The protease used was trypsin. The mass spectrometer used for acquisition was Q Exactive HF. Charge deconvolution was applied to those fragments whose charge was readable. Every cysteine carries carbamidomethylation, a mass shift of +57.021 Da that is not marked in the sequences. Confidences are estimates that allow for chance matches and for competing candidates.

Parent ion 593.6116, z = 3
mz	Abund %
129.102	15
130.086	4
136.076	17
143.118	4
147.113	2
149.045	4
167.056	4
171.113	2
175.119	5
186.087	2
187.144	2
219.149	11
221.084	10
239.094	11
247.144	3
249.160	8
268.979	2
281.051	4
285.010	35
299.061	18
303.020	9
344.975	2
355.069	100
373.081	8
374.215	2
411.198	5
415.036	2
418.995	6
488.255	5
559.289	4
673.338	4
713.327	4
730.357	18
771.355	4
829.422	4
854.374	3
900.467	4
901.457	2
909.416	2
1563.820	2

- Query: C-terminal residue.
  Arginine, symbol R.

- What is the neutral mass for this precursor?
  Neutral mass: 1777.813 Da; formula: (m/z − 1.00728) × 3.

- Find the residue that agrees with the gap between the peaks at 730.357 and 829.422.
  Gap of 99.065 observed, consistent with residue mass 99.068 for valine (V).

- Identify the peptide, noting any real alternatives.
  VFSECNAAAVGNANAQR
Chance of being right: 99%
Competing matches: none

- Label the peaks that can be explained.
  y1 at 175.119 | a2 at 219.149 | b2 at 247.144 | y3 at 374.215 | y4 at 488.255 | y5 at 559.289 | y6 at 673.338 | y7-NH3 at 713.327 | y7 at 730.357 | y8 at 829.422 | y9 at 900.467

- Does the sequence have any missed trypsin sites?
  None present.

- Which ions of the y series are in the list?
  y1, y3, y4, y5, y6, y7, y8 and y9.

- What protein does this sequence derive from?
  DUF7707 domain-containing protein (BJF96_g7747, A0A2J8CXL8), residues 98 to 114.

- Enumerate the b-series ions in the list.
  b2.